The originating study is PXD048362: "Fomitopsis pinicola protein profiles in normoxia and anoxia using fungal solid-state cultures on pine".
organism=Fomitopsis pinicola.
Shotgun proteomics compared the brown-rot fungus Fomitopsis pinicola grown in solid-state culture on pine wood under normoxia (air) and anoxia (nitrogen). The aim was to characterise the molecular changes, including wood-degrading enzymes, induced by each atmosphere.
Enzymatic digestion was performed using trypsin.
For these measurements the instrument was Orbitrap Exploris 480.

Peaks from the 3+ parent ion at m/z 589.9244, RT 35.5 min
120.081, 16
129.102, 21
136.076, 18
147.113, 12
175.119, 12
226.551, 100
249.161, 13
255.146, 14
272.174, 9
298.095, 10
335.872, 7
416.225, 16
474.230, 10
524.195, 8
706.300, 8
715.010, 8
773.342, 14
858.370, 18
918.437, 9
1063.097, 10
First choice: HC(cam)LTNFHGMSFSSDK
Assignment confidence: fairly confident, 90%
Close rivals: none
PTMs: carbamidomethylation on C2
Calculated monoisotopic mass: 1766.7505 Da
Mass error: +0.5 ppm
Share of listed intensity explained: 27%
Cleavages seen: 4 of 14
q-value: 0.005
Measured neutral mass: 1766.751 Da
Stretches of unproven order: H1-C2, L3-F6, G8-D14
Fragment matches: 129.102: y1-H2O | 858.370: y8 | 120.081: imm F | 773.342: b6 | 147.113: y1 | 298.095: b2